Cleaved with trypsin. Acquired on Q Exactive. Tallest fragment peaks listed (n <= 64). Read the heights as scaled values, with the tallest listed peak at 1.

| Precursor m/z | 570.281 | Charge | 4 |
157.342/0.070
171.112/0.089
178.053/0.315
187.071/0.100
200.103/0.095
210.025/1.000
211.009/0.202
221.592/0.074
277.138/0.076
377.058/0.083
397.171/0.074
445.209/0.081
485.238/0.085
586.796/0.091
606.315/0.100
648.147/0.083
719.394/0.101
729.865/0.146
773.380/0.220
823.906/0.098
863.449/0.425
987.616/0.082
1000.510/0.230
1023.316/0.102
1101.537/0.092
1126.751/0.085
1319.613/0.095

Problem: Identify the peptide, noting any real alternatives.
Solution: {"LGENAFTSSAQATHGSLFHFR": "high, 99%"}

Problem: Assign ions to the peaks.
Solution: 171.112 [b2]; 187.071 [int GE]; 200.103 [int AQ]; 397.171 [b4-NH3]; 485.238 [b5]; 586.796 [y10++]; 606.315 [y4]; 719.394 [y5]; 729.865 [y13++]; 773.380 [y14++]; 823.906 [y15++]; 863.449 [y7]; 1000.510 [y8]

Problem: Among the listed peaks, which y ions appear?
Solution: y4, y5, y7, y8, y10, y13, y14 and y15.

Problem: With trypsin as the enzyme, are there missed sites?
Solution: The peptide contains none.

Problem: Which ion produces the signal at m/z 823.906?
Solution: The m/z 823.906 peak is y15++, meaning the last 15 residues (TSSAQATHGSLFHFR), charge 2+.